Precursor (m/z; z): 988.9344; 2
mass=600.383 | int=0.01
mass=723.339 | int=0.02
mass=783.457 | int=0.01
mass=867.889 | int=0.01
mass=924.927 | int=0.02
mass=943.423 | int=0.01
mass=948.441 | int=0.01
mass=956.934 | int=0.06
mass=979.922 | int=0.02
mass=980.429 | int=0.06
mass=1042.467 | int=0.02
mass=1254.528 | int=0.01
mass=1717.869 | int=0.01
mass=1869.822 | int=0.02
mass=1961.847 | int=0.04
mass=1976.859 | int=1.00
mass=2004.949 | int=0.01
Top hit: QDSLESM(ox)KFGDSNTVM(ox)R
Posterior probability: 60%
Observed mass: 1975.854 Da
Ion assignments:
723.339  y(6)
924.927  y(16)²⁺
956.934  parent-CH4SO²⁺
979.922  parent-H2O²⁺
980.429  parent-NH3²⁺
1042.467  y(9)
1254.528  b(11)
1976.859  parent

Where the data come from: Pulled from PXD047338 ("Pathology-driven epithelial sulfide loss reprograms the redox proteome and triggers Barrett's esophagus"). Sample origin: Homo sapiens. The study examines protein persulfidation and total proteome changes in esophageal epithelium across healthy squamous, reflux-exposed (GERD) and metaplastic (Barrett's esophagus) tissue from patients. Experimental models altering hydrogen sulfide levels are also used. Experimental condition: material: esophageal biopsy. Digest: trypsin. Source instrument: timsTOF Pro 2.